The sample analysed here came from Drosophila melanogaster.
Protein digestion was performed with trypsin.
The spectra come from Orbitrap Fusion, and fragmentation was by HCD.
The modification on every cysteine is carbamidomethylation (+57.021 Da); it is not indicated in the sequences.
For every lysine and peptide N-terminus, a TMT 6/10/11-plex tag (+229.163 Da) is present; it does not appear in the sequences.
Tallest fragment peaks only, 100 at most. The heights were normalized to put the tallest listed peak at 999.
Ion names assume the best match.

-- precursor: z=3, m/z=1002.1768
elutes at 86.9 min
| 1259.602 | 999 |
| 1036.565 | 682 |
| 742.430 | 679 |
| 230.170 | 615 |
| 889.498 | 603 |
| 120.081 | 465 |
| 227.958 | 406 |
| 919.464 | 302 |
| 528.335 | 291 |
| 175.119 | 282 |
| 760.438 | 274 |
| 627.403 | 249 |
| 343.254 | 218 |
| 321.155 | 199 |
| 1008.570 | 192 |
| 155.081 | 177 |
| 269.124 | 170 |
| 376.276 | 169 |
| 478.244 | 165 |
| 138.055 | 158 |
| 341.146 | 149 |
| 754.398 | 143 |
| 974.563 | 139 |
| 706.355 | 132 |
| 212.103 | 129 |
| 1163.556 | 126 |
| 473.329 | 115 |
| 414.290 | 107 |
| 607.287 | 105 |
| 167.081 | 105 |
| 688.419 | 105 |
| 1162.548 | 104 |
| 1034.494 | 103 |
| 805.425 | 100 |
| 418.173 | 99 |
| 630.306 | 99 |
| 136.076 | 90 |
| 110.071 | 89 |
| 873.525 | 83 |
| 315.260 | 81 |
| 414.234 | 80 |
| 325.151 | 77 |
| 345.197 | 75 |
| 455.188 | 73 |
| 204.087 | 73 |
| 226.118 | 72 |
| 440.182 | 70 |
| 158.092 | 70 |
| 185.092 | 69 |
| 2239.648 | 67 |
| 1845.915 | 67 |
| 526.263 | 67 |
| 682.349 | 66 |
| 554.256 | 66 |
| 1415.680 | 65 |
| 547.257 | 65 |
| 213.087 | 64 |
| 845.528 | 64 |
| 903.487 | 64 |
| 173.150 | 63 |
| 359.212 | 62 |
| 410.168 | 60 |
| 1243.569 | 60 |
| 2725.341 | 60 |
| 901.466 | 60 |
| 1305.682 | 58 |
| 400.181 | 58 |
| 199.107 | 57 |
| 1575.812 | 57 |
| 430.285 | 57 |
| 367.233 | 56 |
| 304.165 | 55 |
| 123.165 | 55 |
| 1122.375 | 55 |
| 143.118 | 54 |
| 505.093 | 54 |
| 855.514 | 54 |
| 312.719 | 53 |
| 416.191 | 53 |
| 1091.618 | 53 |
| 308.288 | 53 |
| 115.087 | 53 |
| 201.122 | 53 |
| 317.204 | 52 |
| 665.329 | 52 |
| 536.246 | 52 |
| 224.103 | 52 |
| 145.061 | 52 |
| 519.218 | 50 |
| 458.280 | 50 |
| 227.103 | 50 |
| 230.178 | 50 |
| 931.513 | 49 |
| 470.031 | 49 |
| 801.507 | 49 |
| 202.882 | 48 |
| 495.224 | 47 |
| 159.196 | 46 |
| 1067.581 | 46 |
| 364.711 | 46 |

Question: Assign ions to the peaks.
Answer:
immonium F: 120.081
internal-GP: 155.081
y1-NH3: 158.092
internal-PS-H2O: 167.081
y1: 175.119
internal-PS: 185.092
internal-PN: 212.103
internal-PGA: 226.118
intact tag: 230.170
internal-PNG: 269.124
a1: 315.260
internal-PGAD: 341.146
b1: 343.254
internal-ANVD: 400.181
internal-DFF: 410.168
b2: 414.290
internal-FPNG: 416.191
internal-PGADN: 455.188
y4: 478.244
b3: 528.335
internal-PNGPST: 554.256
y5: 607.287
b4: 627.403
y12²⁺: 630.306
y6: 706.355
b5: 742.430
y7: 805.425
b6: 889.498
y8: 919.464
a7: 1008.570
y9: 1034.494
b7: 1036.565
y11: 1162.548
y11 isotope: 1163.556
y12: 1259.602

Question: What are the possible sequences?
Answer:
- LANVDFFPNGPSTGVPGADNVVEATMR, 99%

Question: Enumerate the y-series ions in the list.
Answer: y1, y4, y5, y6, y7, y8, y9, y11 and y12.